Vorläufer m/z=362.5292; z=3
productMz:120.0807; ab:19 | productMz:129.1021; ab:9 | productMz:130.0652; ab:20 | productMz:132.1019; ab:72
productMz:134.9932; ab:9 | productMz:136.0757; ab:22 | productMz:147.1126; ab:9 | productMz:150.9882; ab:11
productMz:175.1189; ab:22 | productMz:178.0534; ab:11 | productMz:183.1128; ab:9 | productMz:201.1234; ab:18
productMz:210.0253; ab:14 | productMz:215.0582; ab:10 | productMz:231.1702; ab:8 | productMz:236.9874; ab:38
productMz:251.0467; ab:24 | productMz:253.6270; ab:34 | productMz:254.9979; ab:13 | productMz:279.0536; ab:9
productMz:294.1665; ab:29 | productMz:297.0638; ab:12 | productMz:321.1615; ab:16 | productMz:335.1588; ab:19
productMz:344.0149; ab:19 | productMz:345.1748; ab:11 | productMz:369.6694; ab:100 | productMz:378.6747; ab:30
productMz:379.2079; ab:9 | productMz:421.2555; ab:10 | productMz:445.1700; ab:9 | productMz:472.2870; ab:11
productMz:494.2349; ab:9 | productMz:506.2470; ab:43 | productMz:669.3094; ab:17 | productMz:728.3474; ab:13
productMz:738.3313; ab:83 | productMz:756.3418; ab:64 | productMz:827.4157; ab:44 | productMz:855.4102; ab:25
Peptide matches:
1. RHPDYSVVL, 0.99
Modifications: none; Share of listed intensity explained: 63%; Bond coverage: 6 of 8; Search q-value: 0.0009; Protein: Albumin (ALB, P02768); Precursor neutral mass: 1084.566 Da; Cleavage: one end was not made by the enzyme
Interpreted peaks:
y1: 132.1019
Imm-Y: 136.0757
y2: 231.1702
b4^2: 253.6270
b2: 294.1665
b5^2: 335.1588
b6-18^2: 369.6694
b6^2: 378.6747
b4: 506.2470
b5: 669.3094
a6: 728.3474
b6-18: 738.3313
b6: 756.3418
a7: 827.4157
b7: 855.4102

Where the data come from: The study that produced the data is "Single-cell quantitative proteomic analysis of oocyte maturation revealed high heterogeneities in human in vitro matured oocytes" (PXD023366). Material from Homo sapiens was analysed. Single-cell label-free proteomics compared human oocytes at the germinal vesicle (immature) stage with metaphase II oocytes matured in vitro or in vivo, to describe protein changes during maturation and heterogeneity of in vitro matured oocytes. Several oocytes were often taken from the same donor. Conditions of this sample: material: oocyte (single cell); time: metaphase II; treatment: in vitro maturation. Peptides were produced with trypsin as the protease. How were the spectra acquired? On Q Exactive HF, using HCD.